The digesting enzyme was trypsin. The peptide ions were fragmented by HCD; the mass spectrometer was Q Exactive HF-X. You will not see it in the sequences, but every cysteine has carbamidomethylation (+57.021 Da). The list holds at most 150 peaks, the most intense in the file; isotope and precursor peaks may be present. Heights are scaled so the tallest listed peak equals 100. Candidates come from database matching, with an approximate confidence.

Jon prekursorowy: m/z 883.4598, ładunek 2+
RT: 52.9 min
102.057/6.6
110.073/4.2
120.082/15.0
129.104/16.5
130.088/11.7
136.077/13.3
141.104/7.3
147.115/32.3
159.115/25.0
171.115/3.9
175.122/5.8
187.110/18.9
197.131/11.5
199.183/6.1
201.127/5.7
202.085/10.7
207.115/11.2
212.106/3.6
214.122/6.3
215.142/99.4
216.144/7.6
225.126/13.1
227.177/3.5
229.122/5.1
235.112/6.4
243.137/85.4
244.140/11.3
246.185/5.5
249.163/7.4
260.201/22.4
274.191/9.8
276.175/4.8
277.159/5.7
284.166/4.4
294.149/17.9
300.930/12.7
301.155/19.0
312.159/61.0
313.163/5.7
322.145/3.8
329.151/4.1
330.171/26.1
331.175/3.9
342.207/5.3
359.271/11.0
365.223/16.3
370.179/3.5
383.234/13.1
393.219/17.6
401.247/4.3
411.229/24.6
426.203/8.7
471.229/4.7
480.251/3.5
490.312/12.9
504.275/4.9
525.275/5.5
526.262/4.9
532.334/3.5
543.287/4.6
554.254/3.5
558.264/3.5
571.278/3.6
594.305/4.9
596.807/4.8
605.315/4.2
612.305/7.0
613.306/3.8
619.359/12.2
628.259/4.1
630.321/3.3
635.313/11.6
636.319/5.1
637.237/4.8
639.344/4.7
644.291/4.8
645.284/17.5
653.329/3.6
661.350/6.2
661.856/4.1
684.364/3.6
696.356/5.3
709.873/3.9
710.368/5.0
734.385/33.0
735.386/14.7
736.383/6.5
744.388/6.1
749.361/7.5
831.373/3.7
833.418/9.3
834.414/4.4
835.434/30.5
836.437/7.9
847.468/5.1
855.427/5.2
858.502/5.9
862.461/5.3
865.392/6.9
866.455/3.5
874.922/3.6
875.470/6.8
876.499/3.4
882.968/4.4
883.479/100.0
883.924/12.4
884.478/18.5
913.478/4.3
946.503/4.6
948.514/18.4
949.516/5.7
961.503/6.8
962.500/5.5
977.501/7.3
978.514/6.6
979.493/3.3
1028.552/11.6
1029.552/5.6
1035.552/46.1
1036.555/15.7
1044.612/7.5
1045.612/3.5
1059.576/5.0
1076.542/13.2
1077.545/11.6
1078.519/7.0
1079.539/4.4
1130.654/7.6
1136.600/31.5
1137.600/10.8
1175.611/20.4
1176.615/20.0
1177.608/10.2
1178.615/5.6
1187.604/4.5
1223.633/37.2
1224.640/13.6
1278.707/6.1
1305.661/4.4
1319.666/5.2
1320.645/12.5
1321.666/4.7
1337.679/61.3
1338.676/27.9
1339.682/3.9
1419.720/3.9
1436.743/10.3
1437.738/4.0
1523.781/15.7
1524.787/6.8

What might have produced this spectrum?
EISVNSTSLTDEMVIK
Confidence: high, 99%
Next best: none

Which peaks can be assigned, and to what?
- 215.142: a2+
- 243.137: b2+
- 1337.679: y12+
- 312.159: b3-H2O+
- 1035.552: y9+
- 1223.633: y11+
- 734.385: y6+
- 147.115: y1+
- 1136.600: y10+
- 835.434: y7+
- 1338.676: y12+ 13C
- 330.171: b3+
- 159.115: internal SV-CO
- 411.229: b4-H2O+
- 260.201: y2+
- 301.155: internal SVN
- 187.110: internal SV
- 948.514: y8+
- 129.104: y1-H2O+
- 1523.781: y14+
- 1036.555: y9+ 13C
- 735.386: y6+ 13C
- 1224.640: y11+ 13C
- 225.126: b2-H2O+
- 490.312: y4+
- 1320.645: y12-NH3+
- 619.359: y5+
- 130.088: y1-NH3+
- 244.140: b2+ 13C
- 359.271: y3+
- 1137.600: y10+ 13C
- 202.085: internal NS
- 1436.743: y13+
- 836.437: y7+ 13C
- 216.144: a2+ 13C
- 612.305: b6-H2O+
- 1524.787: y14+ 13C
- 102.057: a1+
- 736.383: y6+ 13C2
- 214.122: internal VN
- 201.127: internal IS
- 313.163: b3-H2O+ 13C
- 949.516: y8+ 13C
- 525.275: b5-H2O+
- 1319.666: y12-H2O+
- 710.368: y13-NH3++
- 526.262: b5-NH3+
- 543.287: b5+
- 913.478: b9-H2O+
- 1437.738: y13+ 13C
- 709.873: y13-H2O++
- 1419.720: y13-NH3+
- 331.175: b3+ 13C
- 1339.682: y12+ 13C2
- 613.306: b6-H2O+ 13C
- 630.321: b6+

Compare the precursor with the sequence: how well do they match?
The calculated m/z is 883.4480, so the error is +13.3 ppm.